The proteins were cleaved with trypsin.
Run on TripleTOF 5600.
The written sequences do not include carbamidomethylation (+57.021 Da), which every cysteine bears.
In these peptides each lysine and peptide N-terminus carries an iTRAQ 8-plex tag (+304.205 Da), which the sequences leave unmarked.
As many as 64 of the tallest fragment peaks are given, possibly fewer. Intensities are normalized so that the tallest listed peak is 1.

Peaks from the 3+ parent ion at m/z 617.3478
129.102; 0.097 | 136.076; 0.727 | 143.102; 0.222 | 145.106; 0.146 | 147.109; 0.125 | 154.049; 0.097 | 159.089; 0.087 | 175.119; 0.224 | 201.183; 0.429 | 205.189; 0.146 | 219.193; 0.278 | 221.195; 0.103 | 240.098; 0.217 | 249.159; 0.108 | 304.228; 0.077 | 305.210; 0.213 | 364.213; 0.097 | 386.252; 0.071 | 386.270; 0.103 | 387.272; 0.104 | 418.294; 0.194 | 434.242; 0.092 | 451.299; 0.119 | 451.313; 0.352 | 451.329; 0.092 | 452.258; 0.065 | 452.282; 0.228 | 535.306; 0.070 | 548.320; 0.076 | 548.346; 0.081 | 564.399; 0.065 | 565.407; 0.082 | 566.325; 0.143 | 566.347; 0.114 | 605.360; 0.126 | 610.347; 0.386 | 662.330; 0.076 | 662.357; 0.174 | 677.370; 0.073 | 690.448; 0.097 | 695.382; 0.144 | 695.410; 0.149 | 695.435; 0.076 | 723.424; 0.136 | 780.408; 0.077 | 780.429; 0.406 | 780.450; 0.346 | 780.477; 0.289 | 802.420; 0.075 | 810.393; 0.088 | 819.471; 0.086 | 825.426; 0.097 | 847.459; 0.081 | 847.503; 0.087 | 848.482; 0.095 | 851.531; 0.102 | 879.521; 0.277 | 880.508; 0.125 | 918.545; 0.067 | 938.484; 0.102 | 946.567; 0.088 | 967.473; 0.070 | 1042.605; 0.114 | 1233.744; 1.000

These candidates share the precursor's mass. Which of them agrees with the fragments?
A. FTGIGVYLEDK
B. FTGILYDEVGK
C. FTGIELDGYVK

A. Counting the matched b and y ions gives 9 for A, 4 for B and 4 for C.

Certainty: very strong
Fragment matches:
136.076 imm. Y
610.347 b3
451.313 y1
780.450 b5
879.521 b6
452.282 b1
305.210 cleaved tag
695.382 y3
723.424 b4
566.347 y2
1042.605 b7
851.531 a6
695.435 a4
677.370 y3-H2O